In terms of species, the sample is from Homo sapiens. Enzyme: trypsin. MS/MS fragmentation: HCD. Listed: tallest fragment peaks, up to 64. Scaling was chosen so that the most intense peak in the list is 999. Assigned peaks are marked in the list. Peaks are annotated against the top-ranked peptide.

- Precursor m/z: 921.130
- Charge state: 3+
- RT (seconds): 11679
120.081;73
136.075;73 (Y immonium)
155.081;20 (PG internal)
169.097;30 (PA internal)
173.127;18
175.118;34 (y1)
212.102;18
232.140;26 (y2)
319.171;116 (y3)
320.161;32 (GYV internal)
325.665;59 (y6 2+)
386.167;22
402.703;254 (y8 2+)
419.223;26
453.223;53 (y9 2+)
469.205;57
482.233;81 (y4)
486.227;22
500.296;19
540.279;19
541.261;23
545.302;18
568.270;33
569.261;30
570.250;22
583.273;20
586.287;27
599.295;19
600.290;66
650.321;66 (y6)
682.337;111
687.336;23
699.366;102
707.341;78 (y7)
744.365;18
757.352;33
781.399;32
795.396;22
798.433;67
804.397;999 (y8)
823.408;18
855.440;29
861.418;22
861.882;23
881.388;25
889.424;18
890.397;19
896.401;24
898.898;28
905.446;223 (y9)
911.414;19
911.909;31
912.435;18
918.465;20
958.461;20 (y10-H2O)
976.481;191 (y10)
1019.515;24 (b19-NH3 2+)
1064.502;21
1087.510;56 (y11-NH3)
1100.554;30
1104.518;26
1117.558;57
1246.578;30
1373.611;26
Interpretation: (+43.01)-VDGNRQIIGYVIGTQQATPGPAYSGR, probability 90%
Calculated mass: 2760.3943 Da
Intensity explained: 63%
Bond coverage: 9 of 25
Taxon: Homo sapiens
Precursor neutral mass: 2760.368 Da
Residues whose order the peaks leave open: V1-Q16, P21-A22